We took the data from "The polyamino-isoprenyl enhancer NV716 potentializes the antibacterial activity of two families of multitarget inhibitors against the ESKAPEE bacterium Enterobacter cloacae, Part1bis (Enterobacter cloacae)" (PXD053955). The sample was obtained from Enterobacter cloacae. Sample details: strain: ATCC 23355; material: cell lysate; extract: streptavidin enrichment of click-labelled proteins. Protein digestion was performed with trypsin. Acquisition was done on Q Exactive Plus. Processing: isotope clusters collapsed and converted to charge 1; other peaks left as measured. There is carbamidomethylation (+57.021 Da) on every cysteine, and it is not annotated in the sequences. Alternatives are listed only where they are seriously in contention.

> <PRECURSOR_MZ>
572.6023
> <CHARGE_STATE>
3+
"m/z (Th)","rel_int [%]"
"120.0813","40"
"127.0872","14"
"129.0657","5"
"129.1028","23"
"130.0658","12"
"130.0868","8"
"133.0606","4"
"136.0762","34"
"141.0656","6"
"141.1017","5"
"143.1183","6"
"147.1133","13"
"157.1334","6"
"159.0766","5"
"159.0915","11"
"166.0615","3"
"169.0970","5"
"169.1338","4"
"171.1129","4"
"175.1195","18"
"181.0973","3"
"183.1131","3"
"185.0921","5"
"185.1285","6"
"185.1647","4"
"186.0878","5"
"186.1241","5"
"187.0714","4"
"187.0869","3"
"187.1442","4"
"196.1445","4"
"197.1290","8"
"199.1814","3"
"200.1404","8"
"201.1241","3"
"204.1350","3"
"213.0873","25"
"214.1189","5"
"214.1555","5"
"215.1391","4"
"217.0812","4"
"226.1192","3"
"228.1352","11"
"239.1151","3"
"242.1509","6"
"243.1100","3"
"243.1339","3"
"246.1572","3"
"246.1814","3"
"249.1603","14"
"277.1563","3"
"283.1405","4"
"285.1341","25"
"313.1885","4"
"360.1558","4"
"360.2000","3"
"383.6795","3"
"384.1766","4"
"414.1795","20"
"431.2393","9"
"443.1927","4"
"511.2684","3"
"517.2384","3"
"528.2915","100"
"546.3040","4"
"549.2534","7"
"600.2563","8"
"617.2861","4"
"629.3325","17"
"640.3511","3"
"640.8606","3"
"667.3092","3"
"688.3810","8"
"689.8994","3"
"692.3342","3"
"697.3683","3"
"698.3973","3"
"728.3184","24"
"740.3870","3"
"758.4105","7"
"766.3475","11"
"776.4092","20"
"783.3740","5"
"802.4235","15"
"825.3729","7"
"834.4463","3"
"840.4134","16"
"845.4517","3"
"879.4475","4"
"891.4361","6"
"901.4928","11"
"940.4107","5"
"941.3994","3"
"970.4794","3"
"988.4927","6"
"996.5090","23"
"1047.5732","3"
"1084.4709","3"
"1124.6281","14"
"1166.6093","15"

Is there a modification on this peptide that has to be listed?
No, nothing to report.

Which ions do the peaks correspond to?
y1: 175.1195
y2: 246.1572
y3: 360.2000
y4: 431.2393
y5: 528.2915
y6: 629.3325
y7: 776.4092
y8: 891.4361
y9: 988.4927
b2: 285.1341
b3: 414.1795
b4: 600.2563
b5: 728.3184
b6: 825.3729
b7: 940.4107
y5-NH3: 511.2684
y9-H2O: 970.4794
int(PAN): 283.1405
int(PDF): 360.1558
immonium F: 120.0813
immonium W: 159.0915

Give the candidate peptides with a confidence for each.
FHEWQPDFTPANAR [0.99]

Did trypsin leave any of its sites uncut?
None were missed.

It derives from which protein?
UPF0246 protein TUM16652_22050 (TUM16652_22050, A0ABD0BQ25), residues 64 to 77 (not unique: other genes encoding it, 1).

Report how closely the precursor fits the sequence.
From the calculated m/z, 572.6023, an error of -0.1 ppm follows.

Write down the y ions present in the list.
y1, y2, y3, y4, y5, y6, y7, y8 and y9.